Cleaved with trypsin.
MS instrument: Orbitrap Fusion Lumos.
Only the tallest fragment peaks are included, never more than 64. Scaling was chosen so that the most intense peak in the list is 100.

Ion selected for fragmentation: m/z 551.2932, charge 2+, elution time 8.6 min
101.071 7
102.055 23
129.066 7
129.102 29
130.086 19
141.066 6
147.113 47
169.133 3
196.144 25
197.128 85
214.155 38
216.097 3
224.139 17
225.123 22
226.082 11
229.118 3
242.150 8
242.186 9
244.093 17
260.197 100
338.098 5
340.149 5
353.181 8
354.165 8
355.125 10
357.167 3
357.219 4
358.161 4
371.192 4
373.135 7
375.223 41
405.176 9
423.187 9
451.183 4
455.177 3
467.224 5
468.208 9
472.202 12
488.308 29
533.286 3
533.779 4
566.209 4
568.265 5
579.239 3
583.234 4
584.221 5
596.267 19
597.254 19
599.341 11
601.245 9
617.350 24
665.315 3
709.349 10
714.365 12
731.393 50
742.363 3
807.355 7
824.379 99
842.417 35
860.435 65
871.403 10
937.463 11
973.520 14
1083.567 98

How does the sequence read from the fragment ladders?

In neutral form, the 2+ precursor at m/z 551.2932 has a mass of 1100.572 Da.

y ions, from the C-terminus, starting at water plus a proton (19.018):
y1 147.113: +128.095 = K
y2 260.197: +113.084 = L/I
y3 375.223: +115.026 = D
y4 488.308: +113.085 = L/I
y5 617.350: +129.042 = E
y6 731.393: +114.043 = N
y7 860.435: +129.042 = E
y8 973.520: +113.085 = L/I
From: last y ion; to: whole peptide (MH+); difference: 128.06 = Q

b fragments, read from the N-terminus, starting with one proton (1.007):
b2 242.150: +241.143 = a gap consistent with L/I + Q
b3 371.192: +129.042 = E

Matched peptide: QLENELDLK. Calculated mass: 1100.571 Da. Note that the steps do not separate L from I.

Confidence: near certain
Ion assignments: 260.197 is y2 | 824.379 is b7-H2O | 860.435 is y7 | 731.393 is y6 | 147.113 is y1 | 375.223 is y3 | 214.155 is a2 | 842.417 is y7-H2O | 488.308 is y4 | 129.102 is y1-H2O | 617.350 is y5 | 102.055 is imm E | 225.123 is b2-NH3 | 597.254 is b5-NH3 | 130.086 is y1-NH3 | 596.267 is b5-H2O | 244.093 is internal-EN | 224.139 is b2-H2O | 973.520 is y8 | 714.365 is y6-NH3 | 472.202 is internal-NELD | 226.082 is internal-EN-H2O | 937.463 is b8-H2O | 599.341 is y5-H2O | 709.349 is b6-H2O | 355.125 is internal-ENE-H2O | 468.208 is b4-NH3 | 242.186 is y2-H2O | 242.150 is b2 | 353.181 is b3-H2O | 354.165 is b3-NH3 | 101.071 is a1 | 373.135 is internal-ENE | 467.224 is b4-H2O | 340.149 is internal-ELD-H2O | 358.161 is internal-ELD | 371.192 is b3 | 229.118 is internal-LD | 216.097 is internal-EN-CO